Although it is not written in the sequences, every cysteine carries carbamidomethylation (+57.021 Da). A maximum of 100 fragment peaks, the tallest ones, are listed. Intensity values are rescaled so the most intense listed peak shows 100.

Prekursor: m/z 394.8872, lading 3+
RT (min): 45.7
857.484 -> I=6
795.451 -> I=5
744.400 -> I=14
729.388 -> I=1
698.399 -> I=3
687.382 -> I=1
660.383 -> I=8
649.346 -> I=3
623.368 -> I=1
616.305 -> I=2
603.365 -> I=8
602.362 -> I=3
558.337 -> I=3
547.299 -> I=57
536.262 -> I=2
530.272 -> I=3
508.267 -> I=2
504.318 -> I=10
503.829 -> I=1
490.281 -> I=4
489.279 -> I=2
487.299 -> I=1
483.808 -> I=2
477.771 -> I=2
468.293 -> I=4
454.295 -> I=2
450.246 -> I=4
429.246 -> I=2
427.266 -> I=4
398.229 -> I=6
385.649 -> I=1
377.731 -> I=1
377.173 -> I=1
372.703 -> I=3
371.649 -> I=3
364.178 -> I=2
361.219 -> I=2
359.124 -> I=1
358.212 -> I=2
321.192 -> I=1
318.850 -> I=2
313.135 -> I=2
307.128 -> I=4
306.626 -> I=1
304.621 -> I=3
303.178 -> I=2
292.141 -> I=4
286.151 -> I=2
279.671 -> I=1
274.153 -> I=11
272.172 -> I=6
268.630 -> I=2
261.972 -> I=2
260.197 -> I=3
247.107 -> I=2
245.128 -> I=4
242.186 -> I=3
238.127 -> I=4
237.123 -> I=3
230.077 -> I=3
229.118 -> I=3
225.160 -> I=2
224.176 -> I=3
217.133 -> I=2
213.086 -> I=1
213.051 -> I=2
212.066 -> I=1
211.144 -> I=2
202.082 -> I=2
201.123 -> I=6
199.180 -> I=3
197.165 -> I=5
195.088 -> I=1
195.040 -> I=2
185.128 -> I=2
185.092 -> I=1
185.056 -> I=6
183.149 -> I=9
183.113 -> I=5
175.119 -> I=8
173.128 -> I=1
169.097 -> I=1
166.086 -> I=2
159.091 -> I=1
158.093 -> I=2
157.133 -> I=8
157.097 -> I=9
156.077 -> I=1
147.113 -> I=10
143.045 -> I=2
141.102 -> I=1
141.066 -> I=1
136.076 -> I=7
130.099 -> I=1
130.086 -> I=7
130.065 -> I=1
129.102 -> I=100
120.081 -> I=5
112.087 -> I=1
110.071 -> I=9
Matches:
- LDPLGEARPSK [90%]
Modifications: none
Calculated mass: 1181.6404 Da
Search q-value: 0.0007
Order not fixed by the main ion series: L1-D2, R8-S10
Assignments:
129.102 → y1-H2O
744.400 → y7
147.113 → y1
157.097 → y3-H2O++
130.086 → y1-NH3
857.484 → y8
201.123 → a2
229.118 → b2
558.337 → y5
372.703 → y7++
318.850 → y9+++
429.246 → y8++
477.771 → y9++
487.299 → y4
687.382 → y6
112.087 → imm R-NH3
279.671 → y5++

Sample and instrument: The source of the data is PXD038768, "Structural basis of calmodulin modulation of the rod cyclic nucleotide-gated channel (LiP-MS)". Origin (species): Bos taurus. Recorded for this sample: material: rod outer segment membranes. Digest: trypsin. Measured on Orbitrap Exploris 480 (HCD).